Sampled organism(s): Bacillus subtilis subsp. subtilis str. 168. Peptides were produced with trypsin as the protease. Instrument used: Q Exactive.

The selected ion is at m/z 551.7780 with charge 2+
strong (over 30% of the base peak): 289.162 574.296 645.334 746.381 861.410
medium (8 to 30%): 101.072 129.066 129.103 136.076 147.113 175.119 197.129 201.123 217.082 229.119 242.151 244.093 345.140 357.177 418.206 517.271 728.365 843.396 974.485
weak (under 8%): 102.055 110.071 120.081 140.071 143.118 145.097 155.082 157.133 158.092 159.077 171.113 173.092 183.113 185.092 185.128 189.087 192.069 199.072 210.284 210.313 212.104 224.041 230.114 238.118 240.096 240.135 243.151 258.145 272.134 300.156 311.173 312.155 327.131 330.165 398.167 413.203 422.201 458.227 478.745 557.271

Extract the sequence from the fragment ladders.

The precursor appears at m/z 551.7780 with charge 2+; its neutral mass is 1101.541 Da.

y series read C-terminus first; origin at water plus a proton (19.018):
y1 175.119: +156.101 = R
y2 289.162: +114.043 = N
y3 418.206: +129.044 = E
y4 517.271: +99.065 = V
y5 574.296: +57.025 = G
y6 645.334: +71.038 = A
y7 746.381: +101.047 = T
y8 861.410: +115.029 = D
y9 974.485: +113.075 = L/I
MH+ - last y ion: 128.06 = tentatively Q, or A + G, order unknown

b ions read from the N-terminal end; the starting point is a proton (1.007):
b? 129.066: +128.059 = tentatively Q, or A + G, order unknown
b? 242.151: +113.085 = L/I
b? 357.177: +115.026 = D
b? 458.227: +101.050 = T

From these steps alone: {128.059}LDTAGVENR. Read L as L or I.

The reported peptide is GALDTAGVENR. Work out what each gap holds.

The gap of 128.059 is GA, calculated 128.059.
Peptide mass: 1101.541 Da (calculated).

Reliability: 0.99
Labelled peaks: 574.296 (y_5), 861.410 (y_8), 746.381 (y_7), 645.334 (y_6), 289.162 (y_2), 229.119 (int(LD)), 843.396 (y_8-H2O), 129.066 (b_2), 242.151 (b_3), 101.072 (a_2), 418.206 (y_3), 175.119 (y_1), 217.082 (int(DT)), 357.177 (b_4), 974.485 (y_9), 728.365 (y_7-H2O), 201.123 (int(LD-CO)), 345.140 (int(DTAG)), 517.271 (y_4), 244.093 (int(EN)), 230.114 (int(TAG)), 330.165 (int(LDT)), 422.201 (y_8-H2O^2+), 272.134 (y_2-NH3), 157.133 (int(AL-CO)), 458.227 (b_5), 173.092 (int(TA)), 312.155 (int(LDT-H2O)), 185.128 (int(AL)), 199.072 (int(DT-H2O)), 155.082 (int(TA-H2O)), 158.092 (y_1-NH3), 189.087 (int(DT-CO)), 145.097 (int(TA-CO)), 102.055 (immonium E), 300.156 (int(ALD)), 557.271 (y_5-NH3), 478.745 (y_9-H2O^2+), 212.104 (int(TAG-H2O))